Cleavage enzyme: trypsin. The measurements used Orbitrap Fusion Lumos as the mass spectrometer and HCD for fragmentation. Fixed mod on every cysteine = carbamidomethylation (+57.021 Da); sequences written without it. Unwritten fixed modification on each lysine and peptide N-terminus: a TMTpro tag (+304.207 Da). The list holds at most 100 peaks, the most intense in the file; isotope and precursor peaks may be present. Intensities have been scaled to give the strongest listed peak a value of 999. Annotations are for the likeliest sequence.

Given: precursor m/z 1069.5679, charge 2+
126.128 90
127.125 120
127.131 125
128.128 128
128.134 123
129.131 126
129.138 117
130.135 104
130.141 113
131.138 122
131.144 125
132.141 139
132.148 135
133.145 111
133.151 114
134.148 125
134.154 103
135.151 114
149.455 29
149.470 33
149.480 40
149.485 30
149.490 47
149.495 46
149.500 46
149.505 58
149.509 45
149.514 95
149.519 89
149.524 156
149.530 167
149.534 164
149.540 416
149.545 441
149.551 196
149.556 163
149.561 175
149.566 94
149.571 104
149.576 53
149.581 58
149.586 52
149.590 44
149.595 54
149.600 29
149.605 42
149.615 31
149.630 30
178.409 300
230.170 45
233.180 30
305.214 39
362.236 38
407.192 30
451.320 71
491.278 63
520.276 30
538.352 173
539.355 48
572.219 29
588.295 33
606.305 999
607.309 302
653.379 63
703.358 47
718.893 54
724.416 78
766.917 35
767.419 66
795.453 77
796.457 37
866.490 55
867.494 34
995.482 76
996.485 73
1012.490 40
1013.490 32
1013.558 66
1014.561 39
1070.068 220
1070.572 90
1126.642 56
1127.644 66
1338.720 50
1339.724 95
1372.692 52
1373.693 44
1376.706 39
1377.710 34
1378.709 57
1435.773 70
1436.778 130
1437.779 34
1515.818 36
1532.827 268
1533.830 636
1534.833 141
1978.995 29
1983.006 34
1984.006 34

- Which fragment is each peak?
  451.320 is y1+, 538.352 is y2+, 653.379 is y3+, 724.416 is y4+, 795.453 is y5+, 866.490 is y6+, 1013.558 is y7+, 1126.642 is y8+, 1338.720 is y10+, 1435.773 is y11+, 1532.827 is y12+, 766.917 is y12++, 362.236 is b1+, 491.278 is b2+, 606.305 is b3+, 703.358 is b4+, 1012.490 is b7+, 588.295 is b3-H2O+, 407.192 is int. DPPP, 520.276 is int. PPPDI, 305.214 is intact tag, 126.128 is reporter, 127.125 is reporter, 127.131 is reporter, 128.128 is reporter, 128.134 is reporter, 129.131 is reporter, 129.138 is reporter, 130.135 is reporter, 130.141 is reporter, 131.138 is reporter, 131.144 is reporter, 132.141 is reporter, 132.148 is reporter, 133.145 is reporter, 133.151 is reporter, 134.148 is reporter, 134.154 is reporter, 135.151 is reporter, 539.355 is y2+ isotope, 607.309 is b3+ isotope, 796.457 is y5+ isotope, 867.494 is y6+ isotope, 1013.490 is b7+ isotope, 1014.561 is y7+ isotope, 1127.644 is y8+ isotope

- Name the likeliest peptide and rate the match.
  GEDPPPDIFAAADSK, probability 0.99

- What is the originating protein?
  AT-rich interactive domain-containing protein 1A (ARID1A, O14497), residues 1110 to 1124.